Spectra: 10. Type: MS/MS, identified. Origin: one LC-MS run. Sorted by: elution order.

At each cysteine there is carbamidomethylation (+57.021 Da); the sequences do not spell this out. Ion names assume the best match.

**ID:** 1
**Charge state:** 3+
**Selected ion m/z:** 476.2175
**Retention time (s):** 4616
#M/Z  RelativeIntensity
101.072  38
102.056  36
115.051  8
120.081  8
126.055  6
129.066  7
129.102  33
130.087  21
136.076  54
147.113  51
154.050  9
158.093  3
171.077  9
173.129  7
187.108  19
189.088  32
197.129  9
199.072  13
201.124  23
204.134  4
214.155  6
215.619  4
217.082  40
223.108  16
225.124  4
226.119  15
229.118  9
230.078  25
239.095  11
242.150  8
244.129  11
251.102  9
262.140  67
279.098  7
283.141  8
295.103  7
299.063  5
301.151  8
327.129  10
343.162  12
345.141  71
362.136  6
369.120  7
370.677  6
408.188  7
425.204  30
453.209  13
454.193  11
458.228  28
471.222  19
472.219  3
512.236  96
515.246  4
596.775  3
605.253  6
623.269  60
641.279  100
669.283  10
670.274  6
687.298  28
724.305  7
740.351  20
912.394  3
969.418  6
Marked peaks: 147.113 y1; 262.140 y2; 425.204 y3; 512.236 y4; 641.279 y5; 740.351 y6; 370.677 y6^2; 912.394 y8; 969.418 y9; 217.082 b2; 345.141 b3; 458.228 b4; 515.246 b5; 687.298 b7; 129.102 y1-H2O; 130.087 y1-NH3; 244.129 y2-H2O; 623.269 y5-H2O; 596.775 y11-H2O^2; 199.072 b2-H2O; 327.129 b3-H2O; 669.283 b7-H2O; 670.274 b7-NH3; 189.088 a2; 115.051 internal GG; 201.124 internal VE-CO; 214.155 internal QL-CO; 223.108 internal SY-CO; 229.118 internal VE; 230.078 internal GGD; 242.150 internal QL; 251.102 internal SY; 279.098 internal YD; 343.162 internal LGGD; 101.072 Imm-Q; 102.056 Imm-E; 136.076 Imm-Y
Likeliest peptide: SEQLGGDVESYDK [99%]
Formula: C59H91N15O26; Intensity explained: 82%; Cleavages seen: 10 of 12

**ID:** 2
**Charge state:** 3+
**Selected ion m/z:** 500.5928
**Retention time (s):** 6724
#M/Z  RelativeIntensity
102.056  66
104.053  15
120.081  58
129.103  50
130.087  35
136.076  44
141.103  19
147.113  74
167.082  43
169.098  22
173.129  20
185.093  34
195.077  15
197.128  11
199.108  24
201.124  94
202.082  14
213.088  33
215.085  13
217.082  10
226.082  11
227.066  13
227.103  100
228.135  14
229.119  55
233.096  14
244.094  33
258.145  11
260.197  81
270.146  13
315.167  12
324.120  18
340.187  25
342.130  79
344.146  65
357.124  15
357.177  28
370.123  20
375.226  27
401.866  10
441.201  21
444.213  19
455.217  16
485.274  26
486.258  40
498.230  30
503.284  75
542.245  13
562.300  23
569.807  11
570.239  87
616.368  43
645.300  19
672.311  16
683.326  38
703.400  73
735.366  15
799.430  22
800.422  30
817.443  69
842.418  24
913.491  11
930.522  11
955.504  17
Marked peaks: 147.113 y1; 260.197 y2; 375.226 y3; 503.284 y4; 616.368 y5; 703.400 y6; 817.443 y7; 930.522 y8; 229.119 b2; 344.146 b3; 441.201 b4; 570.239 b5; 683.326 b6; 129.103 y1-H2O; 130.087 y1-NH3; 485.274 y4-H2O; 486.258 y4-NH3; 799.430 y7-H2O; 800.422 y7-NH3; 569.807 y10-H2O^2; 201.124 a2; 542.245 a5; 185.093 internal DP-CO; 199.108 internal PE-CO; 202.082 internal NS; 213.088 internal DP; 227.103 internal PE; 228.135 internal IN; 244.094 internal QD; 315.167 internal INS; 324.120 internal EDP-H2O; 340.187 internal PEI; 342.130 internal EDP; 357.177 internal EIN; 444.213 internal EINS; 455.217 internal DPEI; 102.056 Imm-E
Likeliest peptide: VEDPEINSIQDIK [99%]
Formula: C64H106N16O25; Intensity explained: 75%; Cleavages seen: 11 of 12

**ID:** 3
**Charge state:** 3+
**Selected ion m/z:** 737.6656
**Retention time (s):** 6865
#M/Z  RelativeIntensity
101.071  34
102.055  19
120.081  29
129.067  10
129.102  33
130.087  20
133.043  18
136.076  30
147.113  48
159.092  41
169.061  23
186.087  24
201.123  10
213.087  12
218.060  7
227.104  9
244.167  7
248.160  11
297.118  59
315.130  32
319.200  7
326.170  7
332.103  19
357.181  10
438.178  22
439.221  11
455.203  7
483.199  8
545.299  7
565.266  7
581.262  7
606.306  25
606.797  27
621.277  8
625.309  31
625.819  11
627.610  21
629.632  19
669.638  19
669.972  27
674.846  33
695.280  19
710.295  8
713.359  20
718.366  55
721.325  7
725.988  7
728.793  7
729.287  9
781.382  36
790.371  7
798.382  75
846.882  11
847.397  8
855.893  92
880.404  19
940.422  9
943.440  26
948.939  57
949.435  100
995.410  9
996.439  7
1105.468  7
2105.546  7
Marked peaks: 147.113 y1; 248.160 y2; 319.200 y3; 606.306 y6; 721.325 y7; 439.221 y8^2; 545.299 y10^2; 625.309 y11^2; 674.846 y12^2; 718.366 y13^2; 798.382 y14^2; 855.893 y15^2; 948.939 y16^2; 315.130 b3; 129.102 y1-H2O; 130.087 y1-NH3; 846.882 y15-H2O^2; 940.422 y16-NH3^2; 169.061 b2-H2O; 297.118 b3-H2O; 483.199 b4-H2O; 102.055 a1; 186.087 internal GQ; 101.071 Imm-Q; 133.043 Imm-C(cam); 159.092 Imm-W; 949.435 y16^2 13C
Likeliest peptide: EGQWDCSVCLVRN(deam)EASATK [99%]
Formula: C90H143N27O34S2; Intensity explained: 63%; Cleavages seen: 13 of 18

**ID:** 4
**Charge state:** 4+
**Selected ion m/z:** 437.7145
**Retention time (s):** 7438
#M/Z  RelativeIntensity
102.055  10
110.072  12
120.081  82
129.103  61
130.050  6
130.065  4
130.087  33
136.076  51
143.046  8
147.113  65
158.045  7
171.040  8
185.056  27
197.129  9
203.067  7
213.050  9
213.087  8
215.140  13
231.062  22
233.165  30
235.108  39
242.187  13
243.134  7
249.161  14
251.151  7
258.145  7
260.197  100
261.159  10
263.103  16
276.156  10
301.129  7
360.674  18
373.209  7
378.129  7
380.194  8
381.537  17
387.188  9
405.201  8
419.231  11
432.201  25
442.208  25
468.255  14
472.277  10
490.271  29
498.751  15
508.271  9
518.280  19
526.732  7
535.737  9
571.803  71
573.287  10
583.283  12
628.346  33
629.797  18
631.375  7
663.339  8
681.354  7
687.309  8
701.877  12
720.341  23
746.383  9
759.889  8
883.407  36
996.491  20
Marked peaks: 147.113 y1; 260.197 y2; 472.277 y4; 490.271 y8^2; 571.803 y9^2; 381.537 y9^3; 628.346 y10^2; 419.231 y10^3; 701.877 y11^2; 468.255 y11^3; 231.062 b2; 687.309 b11^2; 129.103 y1-H2O; 130.087 y1-NH3; 242.187 y2-H2O; 213.050 b2-H2O; 203.067 a2; 583.283 p^3; 197.129 internal VP; 213.087 internal PD; 233.165 internal FI-CO; 235.108 internal DF-CO; 261.159 internal FI; 263.103 internal DF; 301.129 internal YH; 378.129 internal N(deam)DF; 110.072 Imm-H; 120.081 Imm-F; 136.076 Imm-Y
Likeliest peptide: DN(deam)DFIYHDRVPDLK [99%]
Formula: C78H114N20O26; Intensity explained: 65%; Cleavages seen: 9 of 13

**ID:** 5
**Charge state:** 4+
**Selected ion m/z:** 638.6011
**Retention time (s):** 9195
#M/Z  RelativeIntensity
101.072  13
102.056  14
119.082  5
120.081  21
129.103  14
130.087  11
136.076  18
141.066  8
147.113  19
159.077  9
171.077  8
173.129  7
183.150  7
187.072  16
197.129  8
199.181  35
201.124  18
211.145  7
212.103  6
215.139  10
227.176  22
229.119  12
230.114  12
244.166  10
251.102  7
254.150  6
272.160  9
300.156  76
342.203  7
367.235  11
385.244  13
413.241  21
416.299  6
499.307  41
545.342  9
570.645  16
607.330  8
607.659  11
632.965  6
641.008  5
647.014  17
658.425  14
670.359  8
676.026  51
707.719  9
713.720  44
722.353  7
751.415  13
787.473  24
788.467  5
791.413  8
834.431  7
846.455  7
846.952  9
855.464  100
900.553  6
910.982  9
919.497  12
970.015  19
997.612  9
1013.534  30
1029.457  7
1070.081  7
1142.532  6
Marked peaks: 147.113 y1; 416.299 y3; 545.342 y4; 658.425 y5; 787.473 y6; 900.553 y7; 997.612 y8; 499.307 y8^2; 855.464 y15^2; 570.645 y15^3; 919.497 y16^2; 970.015 y17^2; 647.014 y17^3; 1013.534 y18^2; 676.026 y18^3; 1070.081 y19^2; 713.720 y19^3; 751.415 y20^3; 187.072 b2; 300.156 b3; 413.241 b4; 129.103 y1-H2O; 130.087 y1-NH3; 846.455 y15-H2O^2; 846.952 y15-NH3^2; 910.982 y16-NH3^2; 159.077 a2; 272.160 a3; 385.244 a4; 173.129 internal LS-CO; 183.150 internal PL-CO; 199.181 internal LL-CO; 201.124 internal LS; 211.145 internal PL; 212.103 internal TQ-H2O; 227.176 internal LL; 229.119 internal DL; 230.114 internal TQ; 342.203 internal DLL; 101.072 Imm-Q; 102.056 Imm-E
Likeliest peptide: ADLLLSTQPGREEGSPLELERLK [99%]
Formula: C110H187N31O38; Intensity explained: 80%; Cleavages seen: 14 of 22

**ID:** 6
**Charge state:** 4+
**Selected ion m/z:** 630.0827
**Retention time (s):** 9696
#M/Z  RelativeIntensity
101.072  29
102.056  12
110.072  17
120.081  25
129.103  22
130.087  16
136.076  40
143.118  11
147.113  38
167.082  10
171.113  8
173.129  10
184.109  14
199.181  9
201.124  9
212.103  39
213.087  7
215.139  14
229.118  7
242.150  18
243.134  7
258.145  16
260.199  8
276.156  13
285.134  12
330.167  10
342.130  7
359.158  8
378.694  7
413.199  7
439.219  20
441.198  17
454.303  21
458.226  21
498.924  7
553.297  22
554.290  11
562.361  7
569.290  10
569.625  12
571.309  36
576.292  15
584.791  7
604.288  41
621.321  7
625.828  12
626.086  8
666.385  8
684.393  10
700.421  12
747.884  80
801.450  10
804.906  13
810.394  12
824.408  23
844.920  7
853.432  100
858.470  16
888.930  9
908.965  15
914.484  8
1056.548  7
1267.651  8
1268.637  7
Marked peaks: 147.113 y1; 276.156 y2; 439.219 y3; 747.884 y12^2; 498.924 y12^3; 804.906 y13^2; 853.432 y14^2; 569.290 y14^3; 359.158 b3; 458.226 b4; 571.309 b5; 684.393 b6; 129.103 y1-H2O; 130.087 y1-NH3; 258.145 y2-H2O; 844.920 y14-NH3^2; 212.103 b2-H2O; 213.087 b2-NH3; 342.130 b3-NH3; 441.198 b4-NH3; 553.297 b5-H2O; 666.385 b6-H2O; 101.072 a1; 625.828 p-NH3^4; 201.124 internal EV-CO; 215.139 internal IE-CO; 229.118 internal EV; 242.150 internal LQ; 243.134 internal IE; 330.167 internal TEV; 454.303 internal VLLQ; 102.056 Imm-E; 120.081 Imm-F; 136.076 Imm-Y; 569.625 y14^3 13C
Likeliest peptide: QTEVLLQPNPNARIEEFVYEK [99%]
Formula: C113H177N29O36; Intensity explained: 69%; Cleavages seen: 10 of 20

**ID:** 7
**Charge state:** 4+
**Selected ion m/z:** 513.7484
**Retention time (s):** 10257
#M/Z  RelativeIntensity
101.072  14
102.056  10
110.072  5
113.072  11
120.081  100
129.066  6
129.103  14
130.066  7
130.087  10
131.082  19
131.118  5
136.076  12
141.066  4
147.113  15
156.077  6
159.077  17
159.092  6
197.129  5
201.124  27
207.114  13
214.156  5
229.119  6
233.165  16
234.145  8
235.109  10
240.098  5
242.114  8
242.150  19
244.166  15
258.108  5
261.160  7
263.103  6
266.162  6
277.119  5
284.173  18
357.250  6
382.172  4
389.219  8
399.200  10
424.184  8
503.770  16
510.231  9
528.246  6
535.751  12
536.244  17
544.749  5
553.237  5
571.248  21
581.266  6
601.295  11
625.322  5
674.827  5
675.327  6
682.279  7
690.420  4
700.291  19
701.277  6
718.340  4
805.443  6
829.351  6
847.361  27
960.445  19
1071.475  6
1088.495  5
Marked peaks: 147.113 y1; 284.173 y2; 399.200 y3; 571.248 y5; 700.291 y6; 847.361 y7; 424.184 y7^2; 960.445 y8; 1088.495 y9; 544.749 y9^2; 601.295 y10^2; 674.827 y11^2; 718.340 y12^2; 159.077 b2; 129.103 y1-H2O; 130.087 y1-NH3; 266.162 y2-H2O; 382.172 y3-NH3; 553.237 y5-H2O; 277.119 y5-H2O^2; 682.279 y6-H2O; 829.351 y7-H2O; 1071.475 y9-NH3; 535.751 y9-H2O^2; 536.244 y9-NH3^2; 141.066 b2-H2O; 242.114 b3-H2O; 528.246 b6-H2O; 131.082 a2; 207.114 internal SF-CO; 214.156 internal LQ-CO; 233.165 internal FL-CO; 235.109 internal SF; 242.150 internal LQ; 261.160 internal FL; 389.219 internal FLQ; 101.072 Imm-Q; 102.056 Imm-E; 110.072 Imm-H; 120.081 Imm-F; 675.327 y11^2 13C
Likeliest peptide: GTTGTQASFLQLFEGDDHK [99%]
Formula: C89H134N24O32; Intensity explained: 74%; Cleavages seen: 12 of 18

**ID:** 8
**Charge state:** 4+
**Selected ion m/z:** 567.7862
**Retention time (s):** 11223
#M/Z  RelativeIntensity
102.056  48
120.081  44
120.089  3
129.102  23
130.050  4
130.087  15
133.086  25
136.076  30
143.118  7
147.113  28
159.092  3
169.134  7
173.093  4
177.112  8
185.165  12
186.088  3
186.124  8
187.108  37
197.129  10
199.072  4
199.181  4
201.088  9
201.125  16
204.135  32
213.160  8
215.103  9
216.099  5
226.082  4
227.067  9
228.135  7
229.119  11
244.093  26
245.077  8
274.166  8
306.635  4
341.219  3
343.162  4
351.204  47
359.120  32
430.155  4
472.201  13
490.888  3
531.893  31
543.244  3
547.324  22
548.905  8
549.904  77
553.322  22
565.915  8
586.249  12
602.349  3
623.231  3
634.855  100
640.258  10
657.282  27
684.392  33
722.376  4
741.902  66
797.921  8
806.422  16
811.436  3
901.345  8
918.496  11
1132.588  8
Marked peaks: 147.113 y1; 204.135 y2; 351.204 y3; 547.324 y5; 274.166 y5^2; 553.322 y10^2; 634.855 y11^2; 684.392 y12^2; 741.902 y13^2; 806.422 y14^2; 244.093 b2; 359.120 b3; 472.201 b4; 586.249 b5; 657.282 b6; 901.345 b8; 129.102 y1-H2O; 130.087 y1-NH3; 186.124 y2-H2O; 187.108 y2-NH3; 226.082 b2-H2O; 227.067 b2-NH3; 640.258 b6-NH3; 216.099 a2; 169.134 internal PV-CO; 173.093 internal AE-CO; 186.088 internal NA; 197.129 internal PV; 201.088 internal AE; 201.125 internal DL-CO; 215.103 internal DV; 228.135 internal LN; 229.119 internal DL; 245.077 internal ED; 343.162 internal DLN; 430.155 internal NAED; 102.056 Imm-E; 120.081 Imm-F; 136.076 Imm-Y
Likeliest peptide: NEDLNAEDVYSRLTTPVFGK [99%]
Formula: C99H154N26O35; Intensity explained: 76%; Cleavages seen: 13 of 19

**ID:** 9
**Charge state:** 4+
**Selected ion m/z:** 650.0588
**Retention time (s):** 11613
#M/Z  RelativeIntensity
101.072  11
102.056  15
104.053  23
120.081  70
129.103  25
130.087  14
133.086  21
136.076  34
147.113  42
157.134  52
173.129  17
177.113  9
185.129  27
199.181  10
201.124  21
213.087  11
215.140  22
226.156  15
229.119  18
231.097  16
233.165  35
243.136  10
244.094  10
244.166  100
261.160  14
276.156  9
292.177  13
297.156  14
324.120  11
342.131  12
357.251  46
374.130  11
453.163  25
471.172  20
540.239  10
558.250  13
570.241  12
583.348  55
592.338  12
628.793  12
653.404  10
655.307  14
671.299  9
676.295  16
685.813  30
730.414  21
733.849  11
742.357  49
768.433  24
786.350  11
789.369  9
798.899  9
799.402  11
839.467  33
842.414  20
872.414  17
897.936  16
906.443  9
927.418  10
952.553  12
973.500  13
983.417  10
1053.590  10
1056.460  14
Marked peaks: 147.113 y1; 276.156 y2; 671.299 y5; 927.418 y7; 1056.460 y8; 628.793 y10^2; 685.813 y11^2; 742.357 y12^2; 798.899 y13^2; 842.414 y14^2; 906.443 y15^2; 185.129 b2; 558.250 b6; 655.307 b7; 786.350 b8; 129.103 y1-H2O; 130.087 y1-NH3; 733.849 y12-NH3^2; 897.936 y15-NH3^2; 540.239 b6-H2O; 157.134 a2; 374.130 internal GSND; 101.072 Imm-Q; 102.056 Imm-E; 104.053 Imm-M; 799.402 y13^2 13C
Likeliest peptide: ALGSNDPMQSILNSLEQQHEEEK [99%]
Formula: C107H173N31O42S; Intensity explained: 37%; Cleavages seen: 14 of 22

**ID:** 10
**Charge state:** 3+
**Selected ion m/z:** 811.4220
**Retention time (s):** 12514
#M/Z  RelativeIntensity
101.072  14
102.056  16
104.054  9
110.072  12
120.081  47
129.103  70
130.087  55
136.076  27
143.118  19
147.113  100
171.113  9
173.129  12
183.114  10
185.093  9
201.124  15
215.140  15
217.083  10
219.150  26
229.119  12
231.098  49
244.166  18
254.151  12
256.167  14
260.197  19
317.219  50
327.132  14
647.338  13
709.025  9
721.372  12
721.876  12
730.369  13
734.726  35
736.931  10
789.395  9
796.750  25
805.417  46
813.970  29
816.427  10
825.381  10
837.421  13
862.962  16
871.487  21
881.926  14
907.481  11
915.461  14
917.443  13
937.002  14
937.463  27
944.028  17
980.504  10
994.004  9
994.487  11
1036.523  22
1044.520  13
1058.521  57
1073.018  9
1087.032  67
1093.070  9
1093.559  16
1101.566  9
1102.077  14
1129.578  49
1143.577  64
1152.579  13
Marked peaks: 147.113 y1; 260.197 y2; 317.219 y3; 813.970 y14^2; 871.487 y15^2; 937.002 y16^2; 734.726 y19^3; 231.098 b2; 837.421 b14^2; 937.463 b16^2; 994.004 b17^2; 1058.521 b18^2; 1087.032 b19^2; 1143.577 b20^2; 129.103 y1-H2O; 130.087 y1-NH3; 862.962 y15-NH3^2; 1036.523 y18-NH3^2; 1093.070 y19-NH3^2; 805.417 p-H2O^3; 143.118 internal GL-CO; 171.113 internal GL; 173.129 internal IS-CO; 183.114 internal IS-H2O; 201.124 internal IS; 217.083 internal SE; 101.072 Imm-Q; 102.056 Imm-E; 104.054 Imm-M
Likeliest peptide: TEISEMN(deam)RNISRLQAEIEGLK [90%]
Formula: C101H174N30O37S; Intensity explained: 62%; Cleavages seen: 10 of 20

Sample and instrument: The biological material was derived from Homo sapiens. The sample: material: colorectal tissue, microdissected cells (FFPE); clinical group: adenoma. The proteins had been digested by trypsin. Dissociation method: HCD.